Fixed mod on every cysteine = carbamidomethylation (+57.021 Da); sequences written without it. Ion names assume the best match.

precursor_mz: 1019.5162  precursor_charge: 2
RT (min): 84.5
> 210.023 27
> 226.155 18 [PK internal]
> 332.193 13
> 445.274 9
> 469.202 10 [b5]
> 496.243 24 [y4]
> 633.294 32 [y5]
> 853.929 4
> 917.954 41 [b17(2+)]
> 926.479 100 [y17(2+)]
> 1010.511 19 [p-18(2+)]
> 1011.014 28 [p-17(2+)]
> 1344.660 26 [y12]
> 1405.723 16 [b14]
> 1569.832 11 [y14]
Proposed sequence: ADGPQPKPTDVVTVHYEGK, high
PTMs: none | Monoisotopic mass: 2037.0167 Da | Mass error: +0.6 ppm | Taxon: Pseudomonas putida | Precursor neutral mass: 2037.018 Da

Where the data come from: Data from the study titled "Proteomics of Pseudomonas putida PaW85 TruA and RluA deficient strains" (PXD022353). The sample under study is from Pseudomonas putida KT2440. Experimental condition: strain: PaW85 (KT2440 isogenic); material: whole cells; genotype: rluA deletion; medium: M9 glucose + casamino acids; time: mid-log phase. Proteins were subjected to digestion with trypsin. Instrument for these spectra: LTQ Orbitrap XL.